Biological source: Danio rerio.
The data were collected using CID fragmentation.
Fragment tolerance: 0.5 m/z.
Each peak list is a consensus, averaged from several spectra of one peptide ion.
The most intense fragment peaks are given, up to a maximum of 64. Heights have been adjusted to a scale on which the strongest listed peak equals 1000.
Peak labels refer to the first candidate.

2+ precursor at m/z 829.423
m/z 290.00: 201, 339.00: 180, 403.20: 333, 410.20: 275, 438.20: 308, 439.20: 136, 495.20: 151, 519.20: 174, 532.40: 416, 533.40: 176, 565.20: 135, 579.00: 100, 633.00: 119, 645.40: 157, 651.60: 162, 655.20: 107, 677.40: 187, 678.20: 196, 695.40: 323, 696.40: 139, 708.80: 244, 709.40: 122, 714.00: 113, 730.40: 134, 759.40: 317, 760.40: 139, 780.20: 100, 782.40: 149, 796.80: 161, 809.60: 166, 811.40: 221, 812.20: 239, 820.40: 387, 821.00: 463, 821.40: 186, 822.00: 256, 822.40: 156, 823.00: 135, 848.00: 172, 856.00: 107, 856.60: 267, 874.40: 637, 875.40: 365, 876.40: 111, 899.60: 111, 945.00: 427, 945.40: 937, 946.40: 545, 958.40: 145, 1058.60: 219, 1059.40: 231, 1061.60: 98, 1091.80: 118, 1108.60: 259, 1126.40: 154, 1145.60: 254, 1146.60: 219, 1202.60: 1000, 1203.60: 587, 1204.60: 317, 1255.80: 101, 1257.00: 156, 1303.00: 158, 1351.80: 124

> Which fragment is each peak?
mz,ion
290.00,y(2) +DR
403.20,y(3) +L
532.40,y(4) +E
645.40,y(5) +I
759.40,y(6) +N
874.40,y(7) +D
945.40,y(8) +A
1058.60,y(9) +L
1145.60,y(10) +S
1202.60,y(11) +G
651.60,y(12)(2+) +V
495.20,b(5)-H2O
695.40,b(7)-H2O
1108.60,b(11)-H2O
438.20,b(4)-H2O or y(7)(2+)
820.40,p-H2O(2+)
533.40,y(4) M+1
696.40,b(7)-H2O M+1
760.40,y(6) M+1
875.40,y(7) M+1
946.40,y(8) M+1
1146.60,y(10) M+1
1203.60,y(11) M+1

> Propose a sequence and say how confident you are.
EINVGSLADNIELDR - firm, 99%

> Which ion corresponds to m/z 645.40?
m/z 645.40 is identified as y(5), representing the last 5 residues (IELDR), charge 1+.

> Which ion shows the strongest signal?
That peak, m/z 1202.60, is y(11): the last 11 residues (GSLADNIELDR), charge 1+.

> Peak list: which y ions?
y2, y3, y4, y5, y6, y7, y8, y9, y10, y11 and y12.